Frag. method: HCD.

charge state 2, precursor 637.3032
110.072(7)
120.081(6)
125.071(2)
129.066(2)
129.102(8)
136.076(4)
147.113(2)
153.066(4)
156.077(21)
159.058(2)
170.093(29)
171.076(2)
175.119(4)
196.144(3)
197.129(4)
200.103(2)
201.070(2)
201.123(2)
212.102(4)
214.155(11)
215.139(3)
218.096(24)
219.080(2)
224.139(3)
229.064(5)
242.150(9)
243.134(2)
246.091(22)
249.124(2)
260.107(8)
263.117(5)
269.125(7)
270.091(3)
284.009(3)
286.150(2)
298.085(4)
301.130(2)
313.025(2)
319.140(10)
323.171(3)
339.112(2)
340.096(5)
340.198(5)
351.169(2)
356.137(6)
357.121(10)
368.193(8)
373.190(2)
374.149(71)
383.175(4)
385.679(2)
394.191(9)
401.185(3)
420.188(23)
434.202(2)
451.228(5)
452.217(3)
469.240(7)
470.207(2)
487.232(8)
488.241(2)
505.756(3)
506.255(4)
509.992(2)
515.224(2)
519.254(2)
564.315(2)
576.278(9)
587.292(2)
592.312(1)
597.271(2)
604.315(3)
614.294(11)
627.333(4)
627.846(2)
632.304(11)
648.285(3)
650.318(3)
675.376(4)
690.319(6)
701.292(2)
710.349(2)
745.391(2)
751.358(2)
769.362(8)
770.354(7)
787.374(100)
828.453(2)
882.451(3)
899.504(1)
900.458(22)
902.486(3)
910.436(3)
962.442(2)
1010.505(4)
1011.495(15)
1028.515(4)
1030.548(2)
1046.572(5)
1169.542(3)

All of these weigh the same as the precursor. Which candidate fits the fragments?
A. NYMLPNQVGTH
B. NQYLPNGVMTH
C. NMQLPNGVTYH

Which one? C, NMQLPNGVTYH. Matching the b and y ions to the spectrum gives 1 for A, 4 for B and 13 for C.

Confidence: very high, 99%
Fragment annotation: H immonium (110.072), Y immonium (136.076), y1 (156.077), internal VT (201.123), internal PN (212.102), internal QL-CO (214.155), a2 (218.096), b2-NH3 (229.064), internal QL (242.150), b2 (246.091), internal MQ (260.107), internal PNG (269.125), y2-H2O (301.130), y2 (319.140), b3-H2O (356.137), b3-NH3 (357.121), internal PNGV (368.193), internal MQL (373.190), b3 (374.149), y7-NH3 2+ (385.679), y7 2+ (394.191), y3 (420.188), internal PNGVT (469.240), b4-NH3 (470.207), b4 (487.232), y9-H2O 2+ (505.756), y9-H2O 2+ isotope (506.255), y4 (519.254), y5 (576.278), internal PNGVTY (632.304), y6 (690.319), y7-H2O (769.362), y7-NH3 (770.354), y7 (787.374), y8-H2O (882.451), y8 (900.458), y9-H2O (1010.505), y9-NH3 (1011.495), y9 (1028.515)